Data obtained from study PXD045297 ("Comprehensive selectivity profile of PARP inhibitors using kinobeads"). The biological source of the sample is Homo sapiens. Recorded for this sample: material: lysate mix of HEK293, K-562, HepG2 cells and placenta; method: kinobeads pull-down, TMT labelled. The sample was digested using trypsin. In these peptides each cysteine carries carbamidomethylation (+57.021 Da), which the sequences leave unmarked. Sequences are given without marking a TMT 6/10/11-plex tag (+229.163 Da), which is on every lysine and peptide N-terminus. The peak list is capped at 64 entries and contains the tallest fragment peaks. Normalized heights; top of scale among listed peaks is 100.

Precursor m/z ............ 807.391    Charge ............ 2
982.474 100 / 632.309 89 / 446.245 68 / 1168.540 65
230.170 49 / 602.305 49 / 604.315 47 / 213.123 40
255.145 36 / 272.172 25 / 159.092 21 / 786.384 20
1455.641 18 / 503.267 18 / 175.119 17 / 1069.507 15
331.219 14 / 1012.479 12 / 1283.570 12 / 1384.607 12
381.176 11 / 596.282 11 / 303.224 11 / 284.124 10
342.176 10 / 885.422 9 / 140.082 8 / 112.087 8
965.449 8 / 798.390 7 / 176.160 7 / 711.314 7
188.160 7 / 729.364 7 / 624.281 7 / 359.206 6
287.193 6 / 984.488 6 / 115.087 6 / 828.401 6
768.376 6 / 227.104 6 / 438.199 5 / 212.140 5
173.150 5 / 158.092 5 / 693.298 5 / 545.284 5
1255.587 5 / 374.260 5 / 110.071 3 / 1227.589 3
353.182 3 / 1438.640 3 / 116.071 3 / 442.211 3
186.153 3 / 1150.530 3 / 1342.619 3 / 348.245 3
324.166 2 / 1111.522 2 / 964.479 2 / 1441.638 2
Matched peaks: y1 (175.12); y2 (272.17); y3 (359.21); y4 (545.28); y5 (602.31); y7 (828.40); y8 (885.42); y9 (982.47); y10 (1111.52); y11 (1168.54); y12 (1283.57); b1 (331.22); b2 (446.25); b3 (503.27); b4 (632.31); b5 (729.36); b6 (786.38); b8 (1012.48); b9 (1069.51); b10 (1255.59); b11 (1342.62); y1-NH3 (158.09); y2-NH3 (255.15); y3-NH3 (342.18); y9-NH3 (965.45); y11-H2O (1150.53); b6-H2O (768.38); a1 (303.22); a4 (604.32); a8 (984.49); a10 (1227.59); precursor-H2O++ (798.39); EP internal (227.10); GEP internal (284.12); EPGP internal (381.18); PGPQ(+0.98)G internal (438.20); PGPQ(+0.98)GW internal (624.28); Imm-R-NH3 (112.09); Imm-W (159.09); whole tag (230.17)
What it could be:
- TDGEPGPQ(+0.98)GWSPR (0.98)
Formula: C67[13C]4H105N18[15N]O24
Explained intensity: 83%
Bonds covered: 11 of 12
Neutral mass: 1612.767 Da